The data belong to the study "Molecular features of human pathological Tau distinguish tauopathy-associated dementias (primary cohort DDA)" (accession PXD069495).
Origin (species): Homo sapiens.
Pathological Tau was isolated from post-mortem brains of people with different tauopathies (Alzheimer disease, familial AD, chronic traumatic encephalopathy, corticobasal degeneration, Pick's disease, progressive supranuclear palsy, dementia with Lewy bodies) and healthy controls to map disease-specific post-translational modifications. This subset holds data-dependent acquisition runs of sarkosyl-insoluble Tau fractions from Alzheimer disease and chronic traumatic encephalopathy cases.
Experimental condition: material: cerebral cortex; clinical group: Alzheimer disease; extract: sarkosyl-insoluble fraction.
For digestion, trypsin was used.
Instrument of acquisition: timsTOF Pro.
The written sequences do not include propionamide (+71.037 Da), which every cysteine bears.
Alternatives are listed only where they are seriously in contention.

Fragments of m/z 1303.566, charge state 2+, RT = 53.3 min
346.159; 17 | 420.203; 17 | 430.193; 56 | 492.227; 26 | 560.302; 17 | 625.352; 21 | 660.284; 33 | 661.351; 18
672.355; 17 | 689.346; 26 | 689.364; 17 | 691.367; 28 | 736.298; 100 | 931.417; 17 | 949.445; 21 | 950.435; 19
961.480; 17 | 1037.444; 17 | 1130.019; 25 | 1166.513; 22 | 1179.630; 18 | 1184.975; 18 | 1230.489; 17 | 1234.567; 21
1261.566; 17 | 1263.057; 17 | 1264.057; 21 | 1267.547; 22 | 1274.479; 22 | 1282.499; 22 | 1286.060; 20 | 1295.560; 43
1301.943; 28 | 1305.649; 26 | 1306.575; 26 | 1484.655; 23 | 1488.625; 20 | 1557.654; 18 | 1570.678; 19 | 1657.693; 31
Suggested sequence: SSSSVQLMESSESTN(+0.98)TTIEDEDTK
Probability correct: 85%
Runners-up: anything else, probability 15%
Calculated monoisotopic mass: 2605.1072 Da; Observed mass: 2605.117 Da
Assignments: 346.159 = y3-17 | 430.193 = b5-18 | 492.227 = y4 | 661.351 = a7 | 689.346 = b7 | 736.298 = y6 | 931.417 = b9-18 | 949.445 = b9 | 950.435 = y8 | 1166.513 = y10 | 1267.547 = y11 | 1570.678 = y14 | 1657.693 = y15